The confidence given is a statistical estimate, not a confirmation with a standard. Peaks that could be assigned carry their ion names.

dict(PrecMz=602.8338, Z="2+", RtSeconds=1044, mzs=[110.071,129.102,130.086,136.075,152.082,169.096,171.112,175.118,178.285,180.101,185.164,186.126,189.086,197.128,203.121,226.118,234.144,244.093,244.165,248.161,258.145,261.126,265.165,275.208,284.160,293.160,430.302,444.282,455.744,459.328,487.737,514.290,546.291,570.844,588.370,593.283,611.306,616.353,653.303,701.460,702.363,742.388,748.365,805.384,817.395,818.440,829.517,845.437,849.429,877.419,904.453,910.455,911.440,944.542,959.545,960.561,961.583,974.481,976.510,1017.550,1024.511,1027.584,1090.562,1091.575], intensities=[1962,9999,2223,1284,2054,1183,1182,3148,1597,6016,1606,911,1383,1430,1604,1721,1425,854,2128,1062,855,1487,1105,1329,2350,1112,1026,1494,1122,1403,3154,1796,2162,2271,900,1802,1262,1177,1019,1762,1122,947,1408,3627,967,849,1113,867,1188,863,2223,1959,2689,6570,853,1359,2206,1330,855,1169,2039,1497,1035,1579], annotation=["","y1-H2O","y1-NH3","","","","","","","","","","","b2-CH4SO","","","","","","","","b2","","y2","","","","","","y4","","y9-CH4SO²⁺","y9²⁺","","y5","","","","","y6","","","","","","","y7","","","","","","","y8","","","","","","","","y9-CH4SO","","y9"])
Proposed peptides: {"LM[Oxidation]DQLEALKK": "99%"}
Modifications: oxidation on M2; Molecular formula: C52H93N13O17S; Monoisotopic mass: 1203.6533 Da; Share of listed intensity explained: 30%; Neutral mass: 1203.653 Da; Order not fixed by the main ion series: A7-L8

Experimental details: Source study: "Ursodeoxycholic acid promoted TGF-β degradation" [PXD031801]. The origin of the sample is Mus musculus. The proteins had been digested by trypsin. Instrument and fragmentation method: Orbitrap Fusion Lumos, HCD.